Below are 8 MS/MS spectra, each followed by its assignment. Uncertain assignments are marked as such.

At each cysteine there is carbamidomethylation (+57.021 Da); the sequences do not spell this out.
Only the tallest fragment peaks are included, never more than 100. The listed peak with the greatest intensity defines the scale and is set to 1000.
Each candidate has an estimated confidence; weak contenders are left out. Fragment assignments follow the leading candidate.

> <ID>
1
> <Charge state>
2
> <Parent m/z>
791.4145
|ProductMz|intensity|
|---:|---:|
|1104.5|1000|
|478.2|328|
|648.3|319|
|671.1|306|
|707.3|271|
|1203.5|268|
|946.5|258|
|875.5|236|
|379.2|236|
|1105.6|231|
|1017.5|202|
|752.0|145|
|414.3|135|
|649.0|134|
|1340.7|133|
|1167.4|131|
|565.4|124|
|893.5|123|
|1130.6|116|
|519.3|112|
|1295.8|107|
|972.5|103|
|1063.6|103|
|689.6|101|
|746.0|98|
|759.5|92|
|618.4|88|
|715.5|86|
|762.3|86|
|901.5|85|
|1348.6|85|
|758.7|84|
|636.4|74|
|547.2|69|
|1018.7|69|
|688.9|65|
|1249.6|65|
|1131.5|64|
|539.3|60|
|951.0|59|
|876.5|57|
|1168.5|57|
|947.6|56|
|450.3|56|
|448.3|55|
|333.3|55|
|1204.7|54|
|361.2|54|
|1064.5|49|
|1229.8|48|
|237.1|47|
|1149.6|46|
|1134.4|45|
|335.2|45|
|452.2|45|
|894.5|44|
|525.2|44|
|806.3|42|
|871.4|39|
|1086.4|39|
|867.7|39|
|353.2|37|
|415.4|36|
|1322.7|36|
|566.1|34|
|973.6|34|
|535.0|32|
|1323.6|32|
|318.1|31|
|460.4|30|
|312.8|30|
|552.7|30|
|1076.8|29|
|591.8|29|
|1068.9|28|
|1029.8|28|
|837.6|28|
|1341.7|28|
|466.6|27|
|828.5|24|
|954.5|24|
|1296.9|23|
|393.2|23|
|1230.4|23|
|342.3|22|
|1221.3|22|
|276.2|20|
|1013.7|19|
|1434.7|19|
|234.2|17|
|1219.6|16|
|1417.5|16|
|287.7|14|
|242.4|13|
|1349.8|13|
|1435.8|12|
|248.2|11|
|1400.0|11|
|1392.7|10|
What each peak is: 234.2 -> y2, 333.3 -> y3, 448.3 -> y4, 519.3 -> y5, 875.5 -> y9, 946.5 -> y10, 1017.5 -> y11, 1104.5 -> y12, 1203.5 -> y13, 1340.7 -> y14, 671.1 -> y14 2+, 379.2 -> b3, 478.2 -> b4, 565.4 -> b5, 636.4 -> b6, 707.3 -> b7, 806.3 -> b8, 893.5 -> b9, 1063.6 -> b11, 1134.4 -> b12, 1249.6 -> b13, 1348.6 -> b14, 759.5 -> y8-NH3, 1322.7 -> y14-H2O, 361.2 -> b3-H2O, 547.2 -> b5-H2O, 618.4 -> b6-H2O, 450.3 -> a4, 894.5 -> b9 isotope, 947.6 -> y10 isotope, 1064.5 -> b11 isotope, 1105.6 -> y12 isotope, 1204.7 -> y13 isotope, 1341.7 -> y14 isotope, 1349.8 -> b14 isotope
Potential peptides:
1. (+26.02)-SQHVSAAVSGIADVSK | 85%
Calculated mass: 1580.8158 Da | Cleavages seen: 12 of 15

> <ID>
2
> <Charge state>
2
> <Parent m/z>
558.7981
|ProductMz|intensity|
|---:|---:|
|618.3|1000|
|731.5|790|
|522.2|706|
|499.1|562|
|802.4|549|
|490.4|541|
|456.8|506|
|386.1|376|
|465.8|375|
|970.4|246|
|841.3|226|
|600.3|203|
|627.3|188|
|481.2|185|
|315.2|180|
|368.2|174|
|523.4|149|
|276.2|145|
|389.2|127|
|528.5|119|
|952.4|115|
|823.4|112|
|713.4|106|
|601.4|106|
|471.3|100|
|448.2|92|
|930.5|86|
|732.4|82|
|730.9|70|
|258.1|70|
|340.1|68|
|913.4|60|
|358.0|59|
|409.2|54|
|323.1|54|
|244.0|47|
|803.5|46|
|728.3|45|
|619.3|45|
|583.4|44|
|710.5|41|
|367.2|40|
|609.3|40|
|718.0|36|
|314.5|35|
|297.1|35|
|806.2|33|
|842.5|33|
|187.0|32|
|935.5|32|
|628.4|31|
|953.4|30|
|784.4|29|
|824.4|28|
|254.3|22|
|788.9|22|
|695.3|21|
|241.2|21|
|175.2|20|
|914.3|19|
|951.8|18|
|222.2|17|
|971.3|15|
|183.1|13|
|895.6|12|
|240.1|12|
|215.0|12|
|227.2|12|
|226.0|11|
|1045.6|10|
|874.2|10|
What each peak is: 276.2 -> y2, 389.2 -> y3, 490.4 -> y4, 618.3 -> y5, 731.5 -> y6, 802.4 -> y7, 930.5 -> y8, 465.8 -> y8 2+, 187.0 -> b2, 315.2 -> b3, 386.1 -> b4, 499.1 -> b5, 627.3 -> b6, 728.3 -> b7, 841.3 -> b8, 970.4 -> b9, 258.1 -> y2-H2O, 600.3 -> y5-H2O, 713.4 -> y6-H2O, 784.4 -> y7-H2O, 913.4 -> y8-NH3, 456.8 -> y8-H2O 2+, 297.1 -> b3-H2O, 368.2 -> b4-H2O, 481.2 -> b5-H2O, 609.3 -> b6-H2O, 710.5 -> b7-H2O, 823.4 -> b8-H2O, 952.4 -> b9-H2O, 358.0 -> a4, 471.3 -> a5, 601.4 -> y5-H2O isotope, 619.3 -> y5 isotope, 628.4 -> b6 isotope, 732.4 -> y6 isotope, 803.5 -> y7 isotope, 914.3 -> y8-NH3 isotope, 971.3 -> b9 isotope
Potential peptides:
1. AN(+0.98)QAIQTLEK | 99%
Chemical formula: C47H81N13O18 | Calculated mass: 1115.5823 Da | Cleavages seen: 8 of 9

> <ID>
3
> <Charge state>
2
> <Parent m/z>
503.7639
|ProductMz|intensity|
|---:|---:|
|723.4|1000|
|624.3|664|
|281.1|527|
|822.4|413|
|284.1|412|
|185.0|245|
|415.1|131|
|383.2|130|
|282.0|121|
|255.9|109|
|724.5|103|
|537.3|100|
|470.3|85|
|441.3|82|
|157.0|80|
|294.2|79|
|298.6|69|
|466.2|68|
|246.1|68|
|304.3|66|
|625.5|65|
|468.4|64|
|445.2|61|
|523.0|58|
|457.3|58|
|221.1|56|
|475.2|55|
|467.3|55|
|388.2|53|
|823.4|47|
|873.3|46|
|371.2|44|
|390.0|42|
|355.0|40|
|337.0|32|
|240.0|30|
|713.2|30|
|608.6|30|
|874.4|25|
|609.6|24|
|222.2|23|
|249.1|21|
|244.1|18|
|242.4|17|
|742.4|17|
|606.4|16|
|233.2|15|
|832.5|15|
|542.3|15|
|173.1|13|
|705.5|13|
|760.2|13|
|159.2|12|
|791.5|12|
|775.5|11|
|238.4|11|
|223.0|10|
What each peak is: 294.2 -> y2, 466.2 -> y4, 537.3 -> y5, 624.3 -> y6, 723.4 -> y7, 822.4 -> y8, 185.0 -> b2, 284.1 -> b3, 383.2 -> b4, 470.3 -> b5, 157.0 -> a2, 724.5 -> y7 isotope, 823.4 -> y8 isotope
Potential peptides:
1. (+26.02)-SAVVSAGDFK | 75%

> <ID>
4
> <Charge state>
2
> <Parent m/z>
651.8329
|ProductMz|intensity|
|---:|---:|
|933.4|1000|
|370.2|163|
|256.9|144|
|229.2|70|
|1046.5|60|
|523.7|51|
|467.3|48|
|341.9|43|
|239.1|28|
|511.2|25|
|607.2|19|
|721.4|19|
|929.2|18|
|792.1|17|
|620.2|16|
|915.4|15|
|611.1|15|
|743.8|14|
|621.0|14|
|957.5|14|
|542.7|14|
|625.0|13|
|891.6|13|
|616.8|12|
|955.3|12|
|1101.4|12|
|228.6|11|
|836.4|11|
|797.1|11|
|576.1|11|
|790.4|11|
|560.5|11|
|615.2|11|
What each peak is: 511.2 -> y4, 933.4 -> y8, 1046.5 -> y9, 523.7 -> y9 2+, 256.9 -> b2, 370.2 -> b3, 467.3 -> b4, 239.1 -> b2-H2O, 229.2 -> a2, 341.9 -> a3
Potential peptides:
1. (+42.01)-DVLPDPIYNSK | 85%
Chemical formula: C59H91N13O20 | Calculated mass: 1301.6503 Da | Cleavages seen: 4 of 10

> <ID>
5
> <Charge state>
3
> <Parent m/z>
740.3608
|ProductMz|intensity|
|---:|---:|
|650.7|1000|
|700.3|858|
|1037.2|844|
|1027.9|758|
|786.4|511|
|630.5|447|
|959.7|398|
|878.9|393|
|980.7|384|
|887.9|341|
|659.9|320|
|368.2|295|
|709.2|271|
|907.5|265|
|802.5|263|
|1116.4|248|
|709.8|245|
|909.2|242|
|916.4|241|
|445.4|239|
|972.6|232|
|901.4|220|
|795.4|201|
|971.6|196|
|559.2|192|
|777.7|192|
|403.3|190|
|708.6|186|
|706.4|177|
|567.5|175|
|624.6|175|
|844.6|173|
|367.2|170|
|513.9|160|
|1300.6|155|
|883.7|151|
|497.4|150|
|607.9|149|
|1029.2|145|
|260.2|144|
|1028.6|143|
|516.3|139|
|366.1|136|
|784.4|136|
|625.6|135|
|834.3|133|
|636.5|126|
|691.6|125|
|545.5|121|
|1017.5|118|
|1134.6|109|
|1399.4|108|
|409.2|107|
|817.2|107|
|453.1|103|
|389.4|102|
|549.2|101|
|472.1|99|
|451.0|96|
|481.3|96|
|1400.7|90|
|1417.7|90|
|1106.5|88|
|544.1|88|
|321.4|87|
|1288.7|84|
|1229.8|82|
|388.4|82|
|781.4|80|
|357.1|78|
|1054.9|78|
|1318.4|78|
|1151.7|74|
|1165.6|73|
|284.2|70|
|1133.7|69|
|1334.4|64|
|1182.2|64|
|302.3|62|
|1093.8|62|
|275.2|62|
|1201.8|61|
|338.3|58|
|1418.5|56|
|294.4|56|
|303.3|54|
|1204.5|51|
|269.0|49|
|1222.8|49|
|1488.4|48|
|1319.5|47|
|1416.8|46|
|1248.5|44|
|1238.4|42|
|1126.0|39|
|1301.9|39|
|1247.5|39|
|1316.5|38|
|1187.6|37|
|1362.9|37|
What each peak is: 260.2 -> y2, 388.4 -> y3, 445.4 -> y4, 516.3 -> y5, 630.5 -> y6, 802.5 -> y8, 901.4 -> y9, 972.6 -> y10, 636.5 -> y13 2+, 844.6 -> y17 2+, 909.2 -> y18 2+, 959.7 -> y19 2+, 302.3 -> b3, 403.3 -> b4, 1134.6 -> b11, 1247.5 -> b12, 624.6 -> b12 2+, 1318.4 -> b13, 659.9 -> b13 2+, 1417.7 -> b14, 709.8 -> b14 2+, 795.4 -> b16 2+, 887.9 -> b18 2+, 916.4 -> b19 2+, 980.7 -> b20 2+, 1037.2 -> b21 2+, 784.4 -> y8-H2O, 284.2 -> b3-H2O, 1300.6 -> b13-H2O, 650.7 -> b13-H2O 2+, 700.3 -> b14-H2O 2+, 786.4 -> b16-H2O 2+, 878.9 -> b18-H2O 2+, 907.5 -> b19-H2O 2+, 971.6 -> b20-H2O 2+, 1027.9 -> b21-H2O 2+, 1319.5 -> b13 isotope, 1418.5 -> b14 isotope
Potential peptides:
1. (+27.99)-SGETEDSTIADIAVATNAGQIK | 75%

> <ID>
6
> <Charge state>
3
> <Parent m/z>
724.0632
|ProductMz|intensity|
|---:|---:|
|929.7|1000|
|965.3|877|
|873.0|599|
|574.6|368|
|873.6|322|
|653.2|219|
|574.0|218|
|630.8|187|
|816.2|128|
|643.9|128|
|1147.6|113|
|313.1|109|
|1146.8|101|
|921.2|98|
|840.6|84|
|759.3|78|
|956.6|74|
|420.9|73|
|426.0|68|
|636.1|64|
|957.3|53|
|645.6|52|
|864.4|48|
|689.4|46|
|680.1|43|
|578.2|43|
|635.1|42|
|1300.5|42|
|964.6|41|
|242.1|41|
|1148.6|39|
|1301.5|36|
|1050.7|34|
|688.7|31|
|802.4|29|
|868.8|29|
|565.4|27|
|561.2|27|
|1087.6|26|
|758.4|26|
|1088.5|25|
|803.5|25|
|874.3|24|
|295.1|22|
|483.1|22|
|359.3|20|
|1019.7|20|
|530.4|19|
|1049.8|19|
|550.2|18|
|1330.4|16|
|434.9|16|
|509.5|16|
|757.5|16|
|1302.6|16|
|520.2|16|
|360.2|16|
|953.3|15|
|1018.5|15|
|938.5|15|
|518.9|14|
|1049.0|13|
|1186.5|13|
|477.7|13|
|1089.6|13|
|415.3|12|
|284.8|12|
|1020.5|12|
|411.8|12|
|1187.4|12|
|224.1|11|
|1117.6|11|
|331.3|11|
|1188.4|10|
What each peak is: 840.6 -> y7, 420.9 -> y7 2+, 816.2 -> y14 2+, 873.0 -> y15 2+, 929.7 -> y16 2+, 965.3 -> y17 2+, 643.9 -> y17 3+, 242.1 -> b2, 313.1 -> b3, 295.1 -> b3-H2O
Potential peptides:
1. (+27.99)-NVALNNLTSVYIPPIKEEK | 35%

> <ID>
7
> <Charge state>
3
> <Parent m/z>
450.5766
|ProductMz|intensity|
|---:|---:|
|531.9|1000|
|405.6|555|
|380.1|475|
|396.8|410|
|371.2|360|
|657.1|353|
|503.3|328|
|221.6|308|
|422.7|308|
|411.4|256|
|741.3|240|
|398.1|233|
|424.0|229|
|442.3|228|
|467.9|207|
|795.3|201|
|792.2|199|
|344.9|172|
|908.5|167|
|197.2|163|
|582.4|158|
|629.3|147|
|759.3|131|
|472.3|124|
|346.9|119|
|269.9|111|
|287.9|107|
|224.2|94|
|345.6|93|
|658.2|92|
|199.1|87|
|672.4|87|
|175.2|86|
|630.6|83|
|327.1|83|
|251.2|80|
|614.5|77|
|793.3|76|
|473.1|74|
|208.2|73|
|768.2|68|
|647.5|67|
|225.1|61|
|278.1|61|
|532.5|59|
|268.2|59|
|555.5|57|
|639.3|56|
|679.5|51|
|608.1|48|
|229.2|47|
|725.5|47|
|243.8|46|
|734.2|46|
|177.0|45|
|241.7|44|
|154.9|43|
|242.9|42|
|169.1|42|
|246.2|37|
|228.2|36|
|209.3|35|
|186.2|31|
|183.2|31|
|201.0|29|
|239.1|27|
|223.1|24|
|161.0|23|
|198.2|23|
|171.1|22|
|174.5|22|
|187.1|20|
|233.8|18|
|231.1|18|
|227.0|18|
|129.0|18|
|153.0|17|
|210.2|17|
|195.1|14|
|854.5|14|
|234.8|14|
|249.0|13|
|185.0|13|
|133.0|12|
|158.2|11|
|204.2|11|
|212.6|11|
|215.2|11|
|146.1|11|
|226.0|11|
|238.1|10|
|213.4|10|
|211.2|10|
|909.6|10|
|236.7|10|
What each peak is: 175.2 -> y1, 246.2 -> y2, 442.3 -> y4, 221.6 -> y4 2+, 346.9 -> y6 2+, 411.4 -> y7 2+, 467.9 -> y8 2+, 531.9 -> y10 2+, 582.4 -> y11 2+, 287.9 -> b3, 795.3 -> b8, 908.5 -> b9, 228.2 -> y2-H2O, 169.1 -> b2-H2O, 327.1 -> b4-H2O or y3-H2O, 344.9 -> b4 or y3, 398.1 -> b8 2+ or b5-H2O, 503.3 -> y9 2+ or b10 2+, 909.6 -> b9 isotope
Potential peptides:
1. (+27.99)-ASTGAIEHIPVAR | 85%
Chemical formula: C58H96N18O19 | Calculated mass: 1348.7099 Da | Cleavages seen: 9 of 12

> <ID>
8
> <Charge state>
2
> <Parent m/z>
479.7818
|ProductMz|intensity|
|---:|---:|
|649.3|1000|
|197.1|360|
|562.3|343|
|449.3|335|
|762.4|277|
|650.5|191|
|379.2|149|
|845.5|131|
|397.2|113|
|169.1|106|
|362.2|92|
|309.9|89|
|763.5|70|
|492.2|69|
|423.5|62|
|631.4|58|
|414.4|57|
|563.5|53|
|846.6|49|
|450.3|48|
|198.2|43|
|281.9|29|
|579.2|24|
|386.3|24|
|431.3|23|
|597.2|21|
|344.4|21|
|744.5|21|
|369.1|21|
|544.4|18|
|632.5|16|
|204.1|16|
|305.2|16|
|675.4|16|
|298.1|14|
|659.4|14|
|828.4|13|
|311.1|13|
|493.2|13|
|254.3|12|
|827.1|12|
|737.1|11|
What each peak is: no assignments
Potential peptides: none found

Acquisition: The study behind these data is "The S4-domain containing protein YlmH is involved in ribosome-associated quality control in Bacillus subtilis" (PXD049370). Sample organism: Bacillus subtilis subsp. subtilis str. 168. The study looks for new ribosome rescue factors in Bacillus subtilis and identifies YlmH as a ribosome-associated quality control factor. Proteomics of anti-FLAG pull-downs (YlmH-FLAG, other tagged proteins and an untagged control) confirmed that YlmH co-purifies with 50S ribosomal subunit proteins. Digestion: trypsin. Which instrument? Q Exactive Plus. Fragment tolerance: 0.5 m/z.